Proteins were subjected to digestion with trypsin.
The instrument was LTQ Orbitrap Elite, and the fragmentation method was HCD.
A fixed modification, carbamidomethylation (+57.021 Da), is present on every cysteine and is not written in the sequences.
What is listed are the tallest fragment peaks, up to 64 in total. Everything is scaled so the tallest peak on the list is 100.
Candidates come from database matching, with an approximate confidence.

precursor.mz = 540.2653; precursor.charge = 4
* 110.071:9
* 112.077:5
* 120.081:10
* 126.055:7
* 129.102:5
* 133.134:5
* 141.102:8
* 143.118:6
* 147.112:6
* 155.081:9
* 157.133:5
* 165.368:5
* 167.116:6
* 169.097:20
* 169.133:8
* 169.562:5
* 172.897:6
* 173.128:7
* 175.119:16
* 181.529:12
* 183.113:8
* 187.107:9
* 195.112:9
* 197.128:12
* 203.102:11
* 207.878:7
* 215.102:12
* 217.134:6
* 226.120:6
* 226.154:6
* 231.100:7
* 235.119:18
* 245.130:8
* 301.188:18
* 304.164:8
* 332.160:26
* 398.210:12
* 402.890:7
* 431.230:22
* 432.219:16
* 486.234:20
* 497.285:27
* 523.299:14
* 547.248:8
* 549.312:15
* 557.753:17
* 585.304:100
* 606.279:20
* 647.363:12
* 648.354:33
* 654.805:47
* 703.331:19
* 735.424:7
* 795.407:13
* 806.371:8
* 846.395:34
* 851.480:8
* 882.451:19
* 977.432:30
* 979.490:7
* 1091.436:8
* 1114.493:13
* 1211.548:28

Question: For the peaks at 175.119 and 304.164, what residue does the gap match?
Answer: Difference 129.045, in line with glutamate (E) (residue mass 129.043).

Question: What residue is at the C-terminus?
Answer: The residue is arginine (R).

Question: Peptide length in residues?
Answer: Residue count: 20.

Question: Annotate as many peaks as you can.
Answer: 110.071 (imm(H)); 120.081 (imm(F)); 141.102 (int(PA-CO)); 155.081 (int(PG)); 167.116 (int(PP-CO)); 169.097 (int(PA)); 169.133 (a(2)); 175.119 (y(1)); 195.112 (int(PP)); 197.128 (b(2)); 217.134 (int(PF-CO)); 226.120 (int(GPA)); 235.119 (int(PH)); 245.130 (int(PF)); 304.164 (y(2)); 332.160 (int(PFS)); 431.230 (b(4)); 432.219 (y(3)); 486.234 (int(PFSPG)); 547.248 (y(4)); 557.753 (y(9)++); 585.304 (b(6)); 606.279 (y(10)++); 654.805 (y(11)++); 703.331 (y(12)++); 846.395 (y(7)); 977.432 (y(8)); 1114.493 (y(9)); 1211.548 (y(10))

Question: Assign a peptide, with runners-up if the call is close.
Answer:
* VPFSPGPAPPPHMGELDQER (almost certain, 99%)

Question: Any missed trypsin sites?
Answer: No missed sites.

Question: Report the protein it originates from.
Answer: GRB10-interacting GYF protein 2 (Gigyf2, Q6Y7W8), residues 591 to 610.

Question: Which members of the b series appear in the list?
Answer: b2, b4 and b6.